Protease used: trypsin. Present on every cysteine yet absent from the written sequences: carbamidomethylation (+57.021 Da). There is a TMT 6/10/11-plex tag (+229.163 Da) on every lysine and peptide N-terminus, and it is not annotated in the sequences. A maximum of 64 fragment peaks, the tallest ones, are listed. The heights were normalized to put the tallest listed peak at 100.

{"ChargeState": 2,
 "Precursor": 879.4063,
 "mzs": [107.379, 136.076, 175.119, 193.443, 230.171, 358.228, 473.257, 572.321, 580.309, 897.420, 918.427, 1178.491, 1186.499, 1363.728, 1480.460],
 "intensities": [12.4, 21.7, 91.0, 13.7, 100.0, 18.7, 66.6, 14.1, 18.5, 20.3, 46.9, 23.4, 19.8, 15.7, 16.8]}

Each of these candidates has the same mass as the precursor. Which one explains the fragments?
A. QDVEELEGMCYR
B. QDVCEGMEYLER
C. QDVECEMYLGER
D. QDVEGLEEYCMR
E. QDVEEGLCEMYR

B

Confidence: 99%
Peak annotations:
* 136.076 = immonium Y
* 175.119 = y1
* 230.171 = cleaved tag
* 358.228 = b1
* 473.257 = b2
* 572.321 = b3
* 580.309 = y4
* 897.420 = y7
* 918.427 = b6
* 1178.491 = b8
* 1186.499 = y9